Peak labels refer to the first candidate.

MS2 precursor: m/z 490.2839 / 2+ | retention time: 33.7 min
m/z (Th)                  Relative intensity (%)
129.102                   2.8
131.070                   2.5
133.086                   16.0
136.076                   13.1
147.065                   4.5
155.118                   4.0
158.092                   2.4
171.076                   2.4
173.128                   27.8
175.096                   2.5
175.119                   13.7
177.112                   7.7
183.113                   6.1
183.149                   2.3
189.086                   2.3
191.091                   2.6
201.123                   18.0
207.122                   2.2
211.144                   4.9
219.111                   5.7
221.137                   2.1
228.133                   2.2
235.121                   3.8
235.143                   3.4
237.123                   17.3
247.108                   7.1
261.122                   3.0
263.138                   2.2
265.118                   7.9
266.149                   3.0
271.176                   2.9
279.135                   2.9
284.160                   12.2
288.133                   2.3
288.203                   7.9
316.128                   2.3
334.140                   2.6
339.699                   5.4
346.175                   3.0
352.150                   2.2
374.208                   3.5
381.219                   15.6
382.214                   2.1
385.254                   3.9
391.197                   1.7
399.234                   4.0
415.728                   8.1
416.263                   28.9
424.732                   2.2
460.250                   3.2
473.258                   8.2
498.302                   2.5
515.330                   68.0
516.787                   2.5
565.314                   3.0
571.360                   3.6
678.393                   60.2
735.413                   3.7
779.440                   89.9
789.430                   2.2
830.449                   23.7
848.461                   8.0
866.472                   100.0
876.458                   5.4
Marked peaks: 136.076 (imm Y), 158.092 (y1-NH3), 171.076 (ST-H2O internal), 173.128 (a2), 175.119 (y1), 183.113 (b2-H2O), 189.086 (ST internal), 201.123 (b2), 228.133 (VQ internal), 235.143 (YV-CO internal), 237.123 (TY-CO internal), 247.108 (TY-H2O internal), 263.138 (YV internal), 265.118 (TY internal), 271.176 (y2-NH3), 284.160 (b3-H2O), 288.203 (y2), 334.140 (STY-H2O internal), 339.699 (y5^2), 352.150 (STY internal), 381.219 (y6-H2O^2), 391.197 (YVQ internal), 399.234 (y3-NH3), 416.263 (y3), 424.732 (y7-H2O^2), 498.302 (y4-NH3), 515.330 (y4), 678.393 (y5), 779.440 (y6), 848.461 (y7-H2O), 866.472 (y7)
Rank 1: ISTYVQIR (firm, 99%)
PTMs: none; Formula: C44H74N12O13; Error: +3.5 ppm; Backbone bonds with an ion: 7 of 7; From protein: TBCC domain-containing protein 1 (TBCCD1, Q9NVR7); Residues: 36-43; Organism: Homo sapiens; Order not shown by the fragments: none

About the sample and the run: The origin of the sample is Homo sapiens. Digestion enzyme: trypsin. MS/MS fragmentation: HCD.